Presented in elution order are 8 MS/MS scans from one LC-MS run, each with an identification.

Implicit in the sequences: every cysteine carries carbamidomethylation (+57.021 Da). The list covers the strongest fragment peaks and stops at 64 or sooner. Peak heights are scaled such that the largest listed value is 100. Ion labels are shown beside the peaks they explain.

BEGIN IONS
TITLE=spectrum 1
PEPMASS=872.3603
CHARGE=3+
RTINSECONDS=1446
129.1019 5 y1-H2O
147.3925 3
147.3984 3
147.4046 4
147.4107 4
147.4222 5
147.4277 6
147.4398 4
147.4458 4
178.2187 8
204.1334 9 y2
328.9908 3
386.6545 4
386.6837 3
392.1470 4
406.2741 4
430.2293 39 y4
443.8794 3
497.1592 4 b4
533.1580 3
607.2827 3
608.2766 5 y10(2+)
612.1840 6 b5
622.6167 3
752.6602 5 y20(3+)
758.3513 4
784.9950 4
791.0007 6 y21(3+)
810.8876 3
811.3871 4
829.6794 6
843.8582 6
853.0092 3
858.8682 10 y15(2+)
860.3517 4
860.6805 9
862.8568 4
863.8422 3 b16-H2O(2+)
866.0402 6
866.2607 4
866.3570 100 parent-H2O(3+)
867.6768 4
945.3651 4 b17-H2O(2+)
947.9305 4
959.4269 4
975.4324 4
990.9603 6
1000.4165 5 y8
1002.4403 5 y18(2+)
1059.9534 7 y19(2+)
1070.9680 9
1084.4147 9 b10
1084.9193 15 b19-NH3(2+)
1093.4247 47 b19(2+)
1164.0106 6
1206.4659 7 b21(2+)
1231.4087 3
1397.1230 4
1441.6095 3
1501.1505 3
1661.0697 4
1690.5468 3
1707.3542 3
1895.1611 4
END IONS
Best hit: EDDHDSSIGQNSDSKEYYDPEGK (0.90)
Modified residues: none; Neutral mass: 2614.059 Da; Residues whose order the peaks leave open: E1-D2, S6-I8, G9-Q10, N11-D13, S14-K15, E16-D19, P20-E21, G22-K23

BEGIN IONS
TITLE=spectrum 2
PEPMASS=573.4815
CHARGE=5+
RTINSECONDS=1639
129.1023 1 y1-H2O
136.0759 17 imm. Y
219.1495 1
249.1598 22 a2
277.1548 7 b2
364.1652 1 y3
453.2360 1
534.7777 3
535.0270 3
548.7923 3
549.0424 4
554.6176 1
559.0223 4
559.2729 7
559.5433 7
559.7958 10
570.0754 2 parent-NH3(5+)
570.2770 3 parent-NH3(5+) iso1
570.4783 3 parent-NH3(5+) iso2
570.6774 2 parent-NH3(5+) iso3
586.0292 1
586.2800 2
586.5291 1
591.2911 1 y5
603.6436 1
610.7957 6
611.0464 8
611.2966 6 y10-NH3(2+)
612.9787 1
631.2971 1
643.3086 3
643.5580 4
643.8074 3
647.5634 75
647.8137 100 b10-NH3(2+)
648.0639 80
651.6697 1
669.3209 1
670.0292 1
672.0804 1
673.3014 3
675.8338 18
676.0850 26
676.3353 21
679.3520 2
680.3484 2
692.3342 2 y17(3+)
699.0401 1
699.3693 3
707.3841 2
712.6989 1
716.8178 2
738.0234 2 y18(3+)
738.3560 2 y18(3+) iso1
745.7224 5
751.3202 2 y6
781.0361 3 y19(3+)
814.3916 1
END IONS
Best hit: YLFVEHQRTHNAEKPYVCNICGK (0.90)
Modified residues: only the fixed ones; Neutral mass: 2862.371 Da; Residues whose order the peaks leave open: Y1-L2, F3-V4, Q7-V17, N19-I20, C21-K23

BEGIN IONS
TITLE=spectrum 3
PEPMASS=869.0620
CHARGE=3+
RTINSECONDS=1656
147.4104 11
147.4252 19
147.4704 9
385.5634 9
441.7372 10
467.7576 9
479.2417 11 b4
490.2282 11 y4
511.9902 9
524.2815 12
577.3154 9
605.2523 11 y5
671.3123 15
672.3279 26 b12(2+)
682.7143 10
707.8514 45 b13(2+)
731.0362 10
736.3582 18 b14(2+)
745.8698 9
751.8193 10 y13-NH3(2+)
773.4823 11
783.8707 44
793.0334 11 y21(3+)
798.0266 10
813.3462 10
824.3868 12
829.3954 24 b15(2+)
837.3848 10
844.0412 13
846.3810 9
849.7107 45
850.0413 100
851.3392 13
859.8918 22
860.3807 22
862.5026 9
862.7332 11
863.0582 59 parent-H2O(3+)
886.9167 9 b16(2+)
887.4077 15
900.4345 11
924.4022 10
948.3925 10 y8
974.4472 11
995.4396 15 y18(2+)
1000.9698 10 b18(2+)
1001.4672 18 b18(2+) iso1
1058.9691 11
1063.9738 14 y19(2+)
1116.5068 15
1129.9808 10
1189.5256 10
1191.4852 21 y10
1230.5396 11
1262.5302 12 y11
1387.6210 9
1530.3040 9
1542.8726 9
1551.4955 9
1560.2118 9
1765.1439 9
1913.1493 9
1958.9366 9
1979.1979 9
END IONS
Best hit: PMLHHGEKGVQEAGWDLDDNNDK (0.90)
Modified residues: none; Neutral mass: 2604.164 Da; Residues whose order the peaks leave open: P1-M2, L3-H4, G6-E12, L17-D18, N20-K23

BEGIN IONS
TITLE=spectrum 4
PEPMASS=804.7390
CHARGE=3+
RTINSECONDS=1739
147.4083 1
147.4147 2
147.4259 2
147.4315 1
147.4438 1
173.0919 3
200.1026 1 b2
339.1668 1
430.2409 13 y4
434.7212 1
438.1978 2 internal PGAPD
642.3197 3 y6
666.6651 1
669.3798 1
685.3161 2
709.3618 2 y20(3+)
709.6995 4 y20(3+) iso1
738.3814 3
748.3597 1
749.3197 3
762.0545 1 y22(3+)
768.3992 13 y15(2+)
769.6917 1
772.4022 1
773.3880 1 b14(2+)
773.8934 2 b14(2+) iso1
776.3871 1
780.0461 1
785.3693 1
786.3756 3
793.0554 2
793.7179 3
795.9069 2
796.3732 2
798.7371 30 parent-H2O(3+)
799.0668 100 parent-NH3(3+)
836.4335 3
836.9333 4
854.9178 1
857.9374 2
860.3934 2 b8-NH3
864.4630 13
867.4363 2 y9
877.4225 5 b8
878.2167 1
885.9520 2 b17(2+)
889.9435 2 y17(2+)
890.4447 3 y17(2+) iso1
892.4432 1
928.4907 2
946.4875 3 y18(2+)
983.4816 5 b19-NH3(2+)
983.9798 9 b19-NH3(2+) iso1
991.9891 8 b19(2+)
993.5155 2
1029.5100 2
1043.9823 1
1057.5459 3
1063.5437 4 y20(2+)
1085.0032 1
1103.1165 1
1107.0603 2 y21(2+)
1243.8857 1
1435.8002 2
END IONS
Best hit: QASPHLQDVRLEGNPGAPDPASR (0.90)
Modified residues: none; Neutral mass: 2411.195 Da; Residues whose order the peaks leave open: P4-H5, Q7-D8, V9-N14, P15-A17, P18-D19, P20-R23

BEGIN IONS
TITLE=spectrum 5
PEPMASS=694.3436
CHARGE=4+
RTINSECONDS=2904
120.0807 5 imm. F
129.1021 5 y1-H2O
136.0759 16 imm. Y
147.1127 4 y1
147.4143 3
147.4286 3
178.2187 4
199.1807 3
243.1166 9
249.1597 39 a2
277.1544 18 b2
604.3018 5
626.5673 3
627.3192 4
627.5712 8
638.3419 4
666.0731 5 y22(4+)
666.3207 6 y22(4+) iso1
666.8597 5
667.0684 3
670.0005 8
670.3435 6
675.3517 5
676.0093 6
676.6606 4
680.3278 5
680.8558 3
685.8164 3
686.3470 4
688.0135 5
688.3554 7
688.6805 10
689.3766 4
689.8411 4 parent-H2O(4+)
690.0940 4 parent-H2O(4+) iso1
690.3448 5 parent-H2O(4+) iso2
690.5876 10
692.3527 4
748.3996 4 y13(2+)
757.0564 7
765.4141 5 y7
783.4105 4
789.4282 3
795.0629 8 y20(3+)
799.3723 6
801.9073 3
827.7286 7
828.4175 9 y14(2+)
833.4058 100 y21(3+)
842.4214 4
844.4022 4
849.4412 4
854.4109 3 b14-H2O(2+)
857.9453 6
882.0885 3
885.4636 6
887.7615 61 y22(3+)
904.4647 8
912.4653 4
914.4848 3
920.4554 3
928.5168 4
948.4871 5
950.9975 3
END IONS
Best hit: IYDDENQKICIFVSHFTAPYSVK (0.90)
Modified residues: only the fixed ones; Neutral mass: 2773.345 Da; Residues whose order the peaks leave open: D4-I9, I11-F16, T17-V22

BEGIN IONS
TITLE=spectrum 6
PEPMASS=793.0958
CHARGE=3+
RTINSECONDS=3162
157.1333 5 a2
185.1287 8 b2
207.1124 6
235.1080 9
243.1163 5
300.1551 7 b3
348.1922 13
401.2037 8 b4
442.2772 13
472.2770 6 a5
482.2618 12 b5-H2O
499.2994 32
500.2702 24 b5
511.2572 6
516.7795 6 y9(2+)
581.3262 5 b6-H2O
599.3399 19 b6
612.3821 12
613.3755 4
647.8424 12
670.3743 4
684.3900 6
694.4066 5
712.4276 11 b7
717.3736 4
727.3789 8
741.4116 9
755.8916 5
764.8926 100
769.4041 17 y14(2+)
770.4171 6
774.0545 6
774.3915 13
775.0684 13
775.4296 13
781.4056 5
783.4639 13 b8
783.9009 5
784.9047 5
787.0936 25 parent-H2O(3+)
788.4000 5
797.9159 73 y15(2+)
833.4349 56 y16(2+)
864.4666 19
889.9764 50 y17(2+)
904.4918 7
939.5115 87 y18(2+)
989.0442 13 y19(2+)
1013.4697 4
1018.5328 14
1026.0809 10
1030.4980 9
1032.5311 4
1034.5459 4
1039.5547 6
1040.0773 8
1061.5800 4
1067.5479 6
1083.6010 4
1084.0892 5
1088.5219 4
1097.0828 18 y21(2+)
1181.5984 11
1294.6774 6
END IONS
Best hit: LADTVVLAGGSTLFPGFAERLDK (0.90)
Modified residues: none; Neutral mass: 2376.266 Da; Residues whose order the peaks leave open: L1-A2, G10-F14, P15-K23

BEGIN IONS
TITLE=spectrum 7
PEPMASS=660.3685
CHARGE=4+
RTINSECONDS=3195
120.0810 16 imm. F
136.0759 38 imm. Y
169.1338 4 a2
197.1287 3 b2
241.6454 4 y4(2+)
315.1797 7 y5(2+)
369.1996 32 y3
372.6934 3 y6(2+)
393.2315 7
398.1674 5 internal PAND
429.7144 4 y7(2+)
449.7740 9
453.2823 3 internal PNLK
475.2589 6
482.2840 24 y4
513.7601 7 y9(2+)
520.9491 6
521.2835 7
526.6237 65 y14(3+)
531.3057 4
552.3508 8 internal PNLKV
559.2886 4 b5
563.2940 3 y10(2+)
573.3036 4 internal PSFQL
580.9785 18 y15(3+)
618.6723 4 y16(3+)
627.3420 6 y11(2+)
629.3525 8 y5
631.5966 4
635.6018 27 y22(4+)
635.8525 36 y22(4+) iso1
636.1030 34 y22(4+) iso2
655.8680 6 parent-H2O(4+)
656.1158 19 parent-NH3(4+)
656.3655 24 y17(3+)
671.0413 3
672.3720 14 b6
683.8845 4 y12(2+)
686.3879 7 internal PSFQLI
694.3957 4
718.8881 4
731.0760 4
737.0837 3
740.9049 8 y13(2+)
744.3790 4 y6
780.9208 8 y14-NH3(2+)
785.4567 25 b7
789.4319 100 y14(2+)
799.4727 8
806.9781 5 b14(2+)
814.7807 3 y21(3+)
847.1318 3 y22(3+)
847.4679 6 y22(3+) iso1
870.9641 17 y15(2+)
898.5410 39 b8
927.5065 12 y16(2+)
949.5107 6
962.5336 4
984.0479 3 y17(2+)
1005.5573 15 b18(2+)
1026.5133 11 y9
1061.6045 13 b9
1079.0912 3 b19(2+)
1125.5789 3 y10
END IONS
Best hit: VPSFQLILYPNLKVPANDFIGHR (0.99)
Modified residues: none; Neutral mass: 2637.445 Da; Residues whose order the peaks leave open: S3-Q5, P15-A16, G21-R23

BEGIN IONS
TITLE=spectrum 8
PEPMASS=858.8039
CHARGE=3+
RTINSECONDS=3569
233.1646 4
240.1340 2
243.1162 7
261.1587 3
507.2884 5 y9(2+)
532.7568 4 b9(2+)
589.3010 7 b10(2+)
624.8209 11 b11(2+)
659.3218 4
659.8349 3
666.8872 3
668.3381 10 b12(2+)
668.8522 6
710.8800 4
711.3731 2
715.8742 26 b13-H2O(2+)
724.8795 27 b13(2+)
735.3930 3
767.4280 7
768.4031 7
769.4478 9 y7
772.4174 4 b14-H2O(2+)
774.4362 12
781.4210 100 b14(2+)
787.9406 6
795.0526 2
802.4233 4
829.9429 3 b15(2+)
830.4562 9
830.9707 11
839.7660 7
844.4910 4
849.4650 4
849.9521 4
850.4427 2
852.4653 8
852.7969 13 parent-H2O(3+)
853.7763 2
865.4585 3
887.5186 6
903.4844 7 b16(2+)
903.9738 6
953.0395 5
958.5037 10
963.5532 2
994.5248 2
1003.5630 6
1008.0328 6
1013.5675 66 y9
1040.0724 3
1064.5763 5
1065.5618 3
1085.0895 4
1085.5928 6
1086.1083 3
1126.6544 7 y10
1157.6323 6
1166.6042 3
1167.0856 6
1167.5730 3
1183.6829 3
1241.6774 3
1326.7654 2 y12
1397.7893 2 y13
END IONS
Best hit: DRLNAELDHLASLLPFPPDIISK (0.90)
Modified residues: none; Neutral mass: 2573.390 Da; Residues whose order the peaks leave open: D1-H9, P17-K23

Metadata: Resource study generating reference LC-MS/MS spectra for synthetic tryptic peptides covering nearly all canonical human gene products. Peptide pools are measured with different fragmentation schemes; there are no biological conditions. Experimental condition: run type: standard. The fragmentation method was HCD. Sample: chemically synthesised peptides.